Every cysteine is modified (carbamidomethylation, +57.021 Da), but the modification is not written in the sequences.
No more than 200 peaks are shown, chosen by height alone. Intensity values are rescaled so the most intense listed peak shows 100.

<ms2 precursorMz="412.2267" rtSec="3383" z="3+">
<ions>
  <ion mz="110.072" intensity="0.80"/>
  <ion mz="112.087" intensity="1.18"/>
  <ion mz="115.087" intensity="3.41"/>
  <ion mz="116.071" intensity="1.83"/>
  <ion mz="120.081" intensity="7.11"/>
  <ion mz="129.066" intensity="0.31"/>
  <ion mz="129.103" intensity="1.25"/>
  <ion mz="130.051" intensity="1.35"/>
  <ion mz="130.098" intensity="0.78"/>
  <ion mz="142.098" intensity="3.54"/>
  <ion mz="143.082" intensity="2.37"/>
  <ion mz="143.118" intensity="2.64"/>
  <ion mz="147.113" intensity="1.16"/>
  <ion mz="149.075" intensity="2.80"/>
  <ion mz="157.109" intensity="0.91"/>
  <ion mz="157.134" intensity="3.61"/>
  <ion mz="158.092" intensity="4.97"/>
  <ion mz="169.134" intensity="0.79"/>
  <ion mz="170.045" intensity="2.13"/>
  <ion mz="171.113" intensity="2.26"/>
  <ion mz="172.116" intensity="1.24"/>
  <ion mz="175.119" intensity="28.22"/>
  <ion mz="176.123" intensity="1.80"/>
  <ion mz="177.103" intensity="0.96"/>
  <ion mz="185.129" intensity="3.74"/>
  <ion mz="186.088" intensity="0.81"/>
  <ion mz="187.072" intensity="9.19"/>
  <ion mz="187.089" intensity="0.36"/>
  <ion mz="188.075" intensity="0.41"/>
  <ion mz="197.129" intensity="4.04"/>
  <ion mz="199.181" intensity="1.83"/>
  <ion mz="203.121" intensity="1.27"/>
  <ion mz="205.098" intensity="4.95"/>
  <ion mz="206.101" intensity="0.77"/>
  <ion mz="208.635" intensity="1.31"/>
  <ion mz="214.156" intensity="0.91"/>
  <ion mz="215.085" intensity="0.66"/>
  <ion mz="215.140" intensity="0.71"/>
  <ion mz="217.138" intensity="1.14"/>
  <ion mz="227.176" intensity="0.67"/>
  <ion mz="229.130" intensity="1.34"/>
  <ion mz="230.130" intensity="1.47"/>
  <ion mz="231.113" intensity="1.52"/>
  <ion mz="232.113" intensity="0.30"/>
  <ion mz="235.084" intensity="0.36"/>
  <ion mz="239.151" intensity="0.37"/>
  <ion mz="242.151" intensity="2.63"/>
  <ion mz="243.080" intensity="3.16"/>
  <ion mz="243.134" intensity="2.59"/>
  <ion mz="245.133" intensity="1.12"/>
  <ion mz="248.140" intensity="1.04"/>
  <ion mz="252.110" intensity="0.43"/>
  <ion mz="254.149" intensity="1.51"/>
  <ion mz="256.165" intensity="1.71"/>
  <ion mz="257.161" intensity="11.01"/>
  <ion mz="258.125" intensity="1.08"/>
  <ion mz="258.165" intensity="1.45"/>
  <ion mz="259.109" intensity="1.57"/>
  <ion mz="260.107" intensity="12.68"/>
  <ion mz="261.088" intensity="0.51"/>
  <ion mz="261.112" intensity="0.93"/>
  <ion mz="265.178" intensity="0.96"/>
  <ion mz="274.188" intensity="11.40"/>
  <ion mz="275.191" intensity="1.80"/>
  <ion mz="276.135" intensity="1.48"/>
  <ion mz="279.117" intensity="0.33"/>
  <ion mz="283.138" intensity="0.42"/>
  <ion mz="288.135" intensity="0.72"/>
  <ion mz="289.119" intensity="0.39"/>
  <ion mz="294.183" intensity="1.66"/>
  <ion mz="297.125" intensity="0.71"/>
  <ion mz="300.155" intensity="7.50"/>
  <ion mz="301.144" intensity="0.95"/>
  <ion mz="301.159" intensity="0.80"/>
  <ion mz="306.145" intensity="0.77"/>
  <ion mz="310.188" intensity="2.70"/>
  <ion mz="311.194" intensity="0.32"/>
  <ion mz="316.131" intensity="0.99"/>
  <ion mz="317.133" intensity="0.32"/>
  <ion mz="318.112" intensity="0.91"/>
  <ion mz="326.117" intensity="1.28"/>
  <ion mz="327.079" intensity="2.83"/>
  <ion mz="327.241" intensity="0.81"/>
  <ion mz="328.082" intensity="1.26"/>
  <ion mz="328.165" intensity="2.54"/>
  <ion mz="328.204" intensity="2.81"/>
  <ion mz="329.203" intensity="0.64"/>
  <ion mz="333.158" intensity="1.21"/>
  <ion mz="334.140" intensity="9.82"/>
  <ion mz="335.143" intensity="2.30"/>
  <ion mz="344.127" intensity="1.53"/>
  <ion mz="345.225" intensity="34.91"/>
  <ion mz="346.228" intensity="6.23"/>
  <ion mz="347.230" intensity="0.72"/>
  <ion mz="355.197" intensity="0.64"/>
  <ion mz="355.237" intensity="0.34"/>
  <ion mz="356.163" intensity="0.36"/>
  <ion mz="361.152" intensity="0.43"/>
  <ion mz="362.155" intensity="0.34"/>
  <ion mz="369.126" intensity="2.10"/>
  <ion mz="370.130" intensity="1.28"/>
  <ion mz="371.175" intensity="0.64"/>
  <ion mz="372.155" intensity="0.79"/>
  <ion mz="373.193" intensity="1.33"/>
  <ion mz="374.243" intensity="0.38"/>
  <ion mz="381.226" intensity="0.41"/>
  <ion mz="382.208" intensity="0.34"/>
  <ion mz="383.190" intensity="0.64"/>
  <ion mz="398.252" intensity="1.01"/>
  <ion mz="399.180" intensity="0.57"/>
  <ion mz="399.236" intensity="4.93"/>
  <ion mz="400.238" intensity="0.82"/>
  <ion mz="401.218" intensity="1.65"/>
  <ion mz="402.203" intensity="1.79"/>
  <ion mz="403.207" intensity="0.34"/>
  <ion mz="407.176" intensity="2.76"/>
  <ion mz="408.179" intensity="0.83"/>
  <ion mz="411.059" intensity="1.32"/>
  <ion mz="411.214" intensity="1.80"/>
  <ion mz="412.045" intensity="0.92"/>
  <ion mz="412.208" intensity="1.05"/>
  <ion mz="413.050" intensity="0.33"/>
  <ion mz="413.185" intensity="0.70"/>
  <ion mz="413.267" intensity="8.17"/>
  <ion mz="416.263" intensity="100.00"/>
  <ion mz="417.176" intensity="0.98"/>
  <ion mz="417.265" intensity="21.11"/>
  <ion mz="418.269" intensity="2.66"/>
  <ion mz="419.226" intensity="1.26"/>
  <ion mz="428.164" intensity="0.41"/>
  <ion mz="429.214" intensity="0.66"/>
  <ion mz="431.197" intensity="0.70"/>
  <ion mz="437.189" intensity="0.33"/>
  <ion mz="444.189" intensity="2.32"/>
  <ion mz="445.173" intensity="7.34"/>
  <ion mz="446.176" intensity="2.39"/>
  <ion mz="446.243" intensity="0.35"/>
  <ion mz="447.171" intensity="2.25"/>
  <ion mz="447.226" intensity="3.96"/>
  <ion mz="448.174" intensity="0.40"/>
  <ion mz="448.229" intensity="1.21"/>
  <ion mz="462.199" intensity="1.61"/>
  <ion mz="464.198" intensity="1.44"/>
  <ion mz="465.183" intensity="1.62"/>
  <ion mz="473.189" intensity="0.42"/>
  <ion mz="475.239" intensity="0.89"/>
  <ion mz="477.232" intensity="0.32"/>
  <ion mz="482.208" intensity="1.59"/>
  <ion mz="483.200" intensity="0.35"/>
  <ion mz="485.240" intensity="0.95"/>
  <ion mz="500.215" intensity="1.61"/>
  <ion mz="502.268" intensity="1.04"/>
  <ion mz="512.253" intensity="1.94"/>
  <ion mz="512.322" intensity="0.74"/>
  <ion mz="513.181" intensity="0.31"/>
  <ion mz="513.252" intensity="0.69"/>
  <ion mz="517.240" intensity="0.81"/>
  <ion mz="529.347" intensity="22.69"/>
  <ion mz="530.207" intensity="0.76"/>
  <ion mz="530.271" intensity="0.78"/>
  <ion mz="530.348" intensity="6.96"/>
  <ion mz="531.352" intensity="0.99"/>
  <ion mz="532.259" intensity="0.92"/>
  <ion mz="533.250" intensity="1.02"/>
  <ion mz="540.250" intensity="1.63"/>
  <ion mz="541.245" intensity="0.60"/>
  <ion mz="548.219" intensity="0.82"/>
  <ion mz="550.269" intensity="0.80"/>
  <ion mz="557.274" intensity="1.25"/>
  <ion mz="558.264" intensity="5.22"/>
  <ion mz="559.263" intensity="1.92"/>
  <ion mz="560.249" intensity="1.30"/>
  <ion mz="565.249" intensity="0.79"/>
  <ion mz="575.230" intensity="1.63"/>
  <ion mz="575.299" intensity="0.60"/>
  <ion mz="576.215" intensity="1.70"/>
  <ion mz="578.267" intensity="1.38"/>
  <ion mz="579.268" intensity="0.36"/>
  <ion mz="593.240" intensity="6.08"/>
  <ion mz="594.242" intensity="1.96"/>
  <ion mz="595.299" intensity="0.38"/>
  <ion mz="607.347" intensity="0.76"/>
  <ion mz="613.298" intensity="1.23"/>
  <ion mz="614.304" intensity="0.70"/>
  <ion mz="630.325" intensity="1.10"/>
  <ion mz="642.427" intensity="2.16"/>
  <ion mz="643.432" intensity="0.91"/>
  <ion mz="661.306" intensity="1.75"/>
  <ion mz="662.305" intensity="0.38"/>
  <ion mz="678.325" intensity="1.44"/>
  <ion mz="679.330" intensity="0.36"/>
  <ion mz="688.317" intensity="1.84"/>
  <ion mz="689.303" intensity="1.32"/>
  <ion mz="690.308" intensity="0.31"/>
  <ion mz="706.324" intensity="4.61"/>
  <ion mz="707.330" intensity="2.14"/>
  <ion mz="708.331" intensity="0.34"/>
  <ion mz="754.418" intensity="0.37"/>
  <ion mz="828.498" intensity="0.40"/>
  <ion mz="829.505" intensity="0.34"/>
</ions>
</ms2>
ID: MQFGELLAAVR [99%]
Formula: C55H91N15O15S
Calculated monoisotopic mass: 1233.6540 Da
Matched intensity: 74%
Observed mass: 1233.658 Da
Assignments: [(112.087, "Imm-R-NH3"), (115.087, "int. AA-CO"), (120.081, "Imm-F"), (143.082, "int. AA"), (143.118, "int. AV-CO"), (157.109, "y1-H2O"), (157.134, "int. LA-CO"), (158.092, "y1-NH3"), (171.113, "int. AV"), (175.119, "y1"), (176.123, "y1 isotope"), (177.103, "int. FG-CO"), (185.129, "int. LA"), (187.072, "int. GE"), (188.075, "int. GE isotope"), (199.181, "int. LL-CO"), (205.098, "int. FG"), (206.101, "int. FG isotope"), (208.635, "y4++"), (215.140, "int. EL-CO"), (227.176, "int. LL"), (232.113, "a2"), (242.151, "int. AAV"), (243.080, "b2-NH3"), (243.134, "int. EL"), (248.140, "int. QF-CO"), (256.165, "int. LAA"), (257.161, "y2-NH3"), (258.165, "y2-NH3 isotope"), (260.107, "b2"), (261.112, "b2 isotope"), (265.178, "y5++"), (274.188, "y2"), (275.191, "y2 isotope"), (276.135, "int. QF"), (300.155, "int. GEL"), (301.159, "int. GEL isotope"), (316.131, "int. FGE-H2O"), (317.133, "int. FGE-H2O isotope"), (333.158, "int. QFG"), (334.140, "int. FGE"), (335.143, "int. FGE isotope"), (345.225, "y3"), (346.228, "y3 isotope"), (347.230, "y3 2nd isotope"), (355.237, "int. LAAV"), (398.252, "y4-H2O"), (399.236, "y4-NH3"), (400.238, "y4-NH3 isotope"), (407.176, "b3"), (408.179, "b3 isotope"), (416.263, "y4"), (417.265, "y4 isotope"), (418.269, "y4 2nd isotope"), (447.171, "b4-NH3"), (447.226, "int. FGEL"), (448.174, "b4-NH3 isotope"), (448.229, "int. FGEL isotope"), (462.199, "int. QFGE"), (464.198, "b4"), (512.322, "y5-NH3"), (529.347, "y5"), (530.348, "y5 isotope"), (531.352, "y5 2nd isotope"), (565.249, "a5"), (575.230, "b5-H2O"), (576.215, "b5-NH3"), (593.240, "b5"), (594.242, "b5 isotope"), (642.427, "y6"), (643.432, "y6 isotope"), (678.325, "a6"), (679.330, "a6 isotope"), (688.317, "b6-H2O"), (689.303, "b6-NH3"), (690.308, "b6-NH3 isotope"), (706.324, "b6"), (707.330, "b6 isotope"), (708.331, "b6 2nd isotope"), (828.498, "y8"), (829.505, "y8 isotope")]

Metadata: The sample was sourced from Homo sapiens. The digestion used trypsin. The fragments were produced by HCD.